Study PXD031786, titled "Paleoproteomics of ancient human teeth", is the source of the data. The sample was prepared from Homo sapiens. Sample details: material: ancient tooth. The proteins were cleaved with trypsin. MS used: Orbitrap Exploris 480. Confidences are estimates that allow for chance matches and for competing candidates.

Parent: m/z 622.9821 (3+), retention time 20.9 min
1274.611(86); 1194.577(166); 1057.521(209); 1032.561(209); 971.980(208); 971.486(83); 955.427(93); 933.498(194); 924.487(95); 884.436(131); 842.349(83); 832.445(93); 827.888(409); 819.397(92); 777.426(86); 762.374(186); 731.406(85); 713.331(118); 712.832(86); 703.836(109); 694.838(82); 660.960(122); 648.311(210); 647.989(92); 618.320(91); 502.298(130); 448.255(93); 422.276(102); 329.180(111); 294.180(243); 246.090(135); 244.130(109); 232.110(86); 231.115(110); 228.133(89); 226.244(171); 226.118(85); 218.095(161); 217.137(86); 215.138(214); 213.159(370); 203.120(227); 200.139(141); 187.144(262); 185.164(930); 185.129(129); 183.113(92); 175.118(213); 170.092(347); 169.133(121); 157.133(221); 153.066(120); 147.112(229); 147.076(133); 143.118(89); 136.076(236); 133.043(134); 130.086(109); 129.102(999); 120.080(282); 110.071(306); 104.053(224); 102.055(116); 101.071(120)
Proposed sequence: VLMVETHN[Deamidated]EIYDKFK (prob. 0.98)
Modifications: deamidation on N8; Molecular formula: C85H131N19O26S; Monoisotopic mass: 1865.9233 Da; Backbone bonds with an ion: 10 of 14; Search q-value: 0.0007; Protein: Transforming growth factor beta-1 proprotein (TGFB1, P01137); Protein positions: 111-125; Taxon: Homo sapiens; Precursor neutral mass: 1865.924 Da
Annotated peaks: 129.102 (y_1-H2O), 185.164 (a_2), 827.888 (y_13++), 213.159 (b_2), 110.071 (imm. H), 120.080 (imm. F), 294.180 (y_2), 136.076 (imm. Y), 147.112 (y_1), 203.120 (int(MV-CO)), 104.053 (imm. M), 648.311 (y_10++), 1057.521 (y_8), 762.374 (y_12++), 1194.577 (y_9), 884.436 (y_14++), 713.331 (y_11++ isotope), 102.055 (imm. E), 231.115 (int(MV)), 130.086 (y_1-NH3), 703.836 (y_11-H2O++), 244.130 (int(DK)), 422.276 (y_3), 924.487 (y_7-H2O), 712.832 (y_11++)